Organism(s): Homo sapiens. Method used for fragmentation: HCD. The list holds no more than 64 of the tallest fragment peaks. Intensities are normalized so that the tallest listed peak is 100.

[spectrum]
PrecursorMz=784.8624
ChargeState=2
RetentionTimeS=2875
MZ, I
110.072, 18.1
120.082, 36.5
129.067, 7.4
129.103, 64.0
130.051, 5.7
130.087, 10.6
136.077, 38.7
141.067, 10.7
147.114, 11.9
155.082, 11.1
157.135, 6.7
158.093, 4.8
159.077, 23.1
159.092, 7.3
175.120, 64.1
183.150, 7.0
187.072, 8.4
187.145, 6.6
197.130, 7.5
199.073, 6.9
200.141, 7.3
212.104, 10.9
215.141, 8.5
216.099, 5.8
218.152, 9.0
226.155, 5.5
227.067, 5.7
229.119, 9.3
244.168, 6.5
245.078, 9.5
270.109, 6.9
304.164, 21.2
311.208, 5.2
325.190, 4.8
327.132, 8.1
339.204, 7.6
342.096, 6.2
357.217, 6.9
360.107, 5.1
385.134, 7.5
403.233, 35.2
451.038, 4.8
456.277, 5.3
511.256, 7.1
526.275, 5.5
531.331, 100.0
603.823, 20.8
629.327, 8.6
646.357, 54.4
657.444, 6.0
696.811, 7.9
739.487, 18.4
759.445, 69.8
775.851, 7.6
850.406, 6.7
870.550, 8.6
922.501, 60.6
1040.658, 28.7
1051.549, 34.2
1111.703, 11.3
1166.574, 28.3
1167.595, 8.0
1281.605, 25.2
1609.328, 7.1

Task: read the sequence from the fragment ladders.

The 2+ precursor ion, m/z 784.8624, has neutral mass 1567.710 Da.

y ladder from the C-terminus, baseline water + proton = 19.018:
y1 175.120: +156.102 = R
y2 304.164: +129.044 = E
y3 403.233: +99.069 = V
y4 531.331: +128.098 = K
y5 646.357: +115.026 = D
y6 759.445: +113.088 = L/I
y7 922.501: +163.056 = Y
y8 1051.549: +129.048 = E
y9 1166.574: +115.025 = D
y10 1281.605: +115.031 = D
From the end of the y ladder to the whole peptide (MH+): 287.11 = tentatively T + W, order unknown

That gives {287.11}DDEYLDKVER; these steps do not settle the rest. L stands for leucine or isoleucine, which have the same mass.

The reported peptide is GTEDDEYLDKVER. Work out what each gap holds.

287.11: GTE, 287.112 by calculation
Its calculated mass is 1567.700 Da, and the precursor gives 1567.710.

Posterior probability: 0.99
Explained peaks:
* 531.331 = y4
* 759.445 = y6
* 175.120 = y1
* 922.501 = y7
* 646.357 = y5
* 136.077 = Y immonium
* 403.233 = y3
* 1051.549 = y8
* 1166.574 = y9
* 1281.605 = y10
* 159.077 = b2
* 304.164 = y2
* 141.067 = b2-H2O
* 245.078 = int ED
* 229.119 = int LD
* 629.327 = y5-NH3
* 775.851 = precursor-H2O++
* 385.134 = b4-H2O
* 270.109 = b3-H2O
* 357.217 = int LDK
* 342.096 = int EDD-H2O
* 227.067 = int ED-H2O
* 526.275 = y8++
* 360.107 = int EDD
* 158.093 = y1-NH3